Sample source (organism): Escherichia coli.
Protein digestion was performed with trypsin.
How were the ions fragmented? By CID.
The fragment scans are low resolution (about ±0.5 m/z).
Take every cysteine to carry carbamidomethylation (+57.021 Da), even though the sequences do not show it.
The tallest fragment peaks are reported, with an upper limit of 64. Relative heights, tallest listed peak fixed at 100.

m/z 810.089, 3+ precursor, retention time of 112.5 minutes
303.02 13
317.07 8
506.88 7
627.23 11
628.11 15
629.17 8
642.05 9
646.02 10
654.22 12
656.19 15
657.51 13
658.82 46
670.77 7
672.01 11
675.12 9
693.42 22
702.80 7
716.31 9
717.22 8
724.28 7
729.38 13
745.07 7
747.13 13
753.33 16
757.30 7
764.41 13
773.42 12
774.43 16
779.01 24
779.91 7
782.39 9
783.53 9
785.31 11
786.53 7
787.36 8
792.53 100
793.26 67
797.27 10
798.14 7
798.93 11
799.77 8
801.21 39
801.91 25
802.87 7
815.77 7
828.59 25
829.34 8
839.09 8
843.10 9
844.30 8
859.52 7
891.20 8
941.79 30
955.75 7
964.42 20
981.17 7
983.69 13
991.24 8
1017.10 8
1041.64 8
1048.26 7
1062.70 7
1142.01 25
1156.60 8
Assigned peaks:
317.07 → y3
693.42 → b15^2+
773.42 → y7
782.39 → b9-NH3
792.53 → b17^2+
815.77 → y16^2+
828.59 → b18^2+
941.79 → b20^2+
1142.01 → b24^2+
1156.60 → y11
Suggested sequence: (+26.02)-ANDAAGDGTTTATVLAQAIITEGLK (prob. 30%)